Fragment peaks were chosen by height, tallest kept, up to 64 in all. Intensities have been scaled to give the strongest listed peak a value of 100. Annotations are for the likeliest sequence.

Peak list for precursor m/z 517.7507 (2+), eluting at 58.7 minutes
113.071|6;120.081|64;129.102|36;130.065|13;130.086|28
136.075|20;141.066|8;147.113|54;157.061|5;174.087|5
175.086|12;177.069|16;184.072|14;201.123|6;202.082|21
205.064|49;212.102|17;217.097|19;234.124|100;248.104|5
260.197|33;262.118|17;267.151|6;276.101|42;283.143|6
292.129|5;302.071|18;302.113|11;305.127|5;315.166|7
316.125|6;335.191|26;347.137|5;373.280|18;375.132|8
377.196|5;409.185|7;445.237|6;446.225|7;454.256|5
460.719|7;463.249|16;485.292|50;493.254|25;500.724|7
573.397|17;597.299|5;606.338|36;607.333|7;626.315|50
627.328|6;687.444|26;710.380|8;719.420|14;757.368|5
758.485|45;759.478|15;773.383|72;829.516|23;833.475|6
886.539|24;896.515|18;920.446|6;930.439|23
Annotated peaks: {"147.113": "y1", "335.191": "y3", "463.249": "y4", "626.315": "y5", "773.383": "y6", "920.446": "y7", "262.118": "b2", "409.185": "b3", "129.102": "y1-H2O", "130.086": "y1-NH3", "445.237": "y4-H2O", "446.225": "y4-NH3", "234.124": "a2", "120.081": "Imm-F", "136.075": "Imm-Y"}
Candidates, best first:
- NFFYQSTK (99%)
Modified residues: none; Elemental formula: C49H67N11O14; Bond coverage: 6 of 7; Precursor neutral mass: 1033.487 Da; Residues the ladder does not order: S6-T7
Further peaks fit a co-eluting peptide: M[+15.9949]GAANSILIK (2+, m/z 517.29): b2 205.064, y2 260.197, b3 276.101, b4 347.137, y3 373.280, y5 573.397, y8 829.516, y9 886.539

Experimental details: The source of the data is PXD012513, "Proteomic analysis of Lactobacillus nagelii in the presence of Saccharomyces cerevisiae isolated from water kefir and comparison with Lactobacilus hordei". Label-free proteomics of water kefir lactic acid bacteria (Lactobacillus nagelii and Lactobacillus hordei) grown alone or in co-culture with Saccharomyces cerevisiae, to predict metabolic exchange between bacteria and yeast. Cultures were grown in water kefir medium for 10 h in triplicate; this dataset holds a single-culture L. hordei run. Experimental condition: organism: Liquorilactobacillus hordei; strain: TMW 1.1822; material: whole culture cells; treatment: none (single culture); time: 10 hour; medium: water kefir medium. Digestion: trypsin. The instrument in this experiment was Q Exactive HF; ions were fragmented by HCD.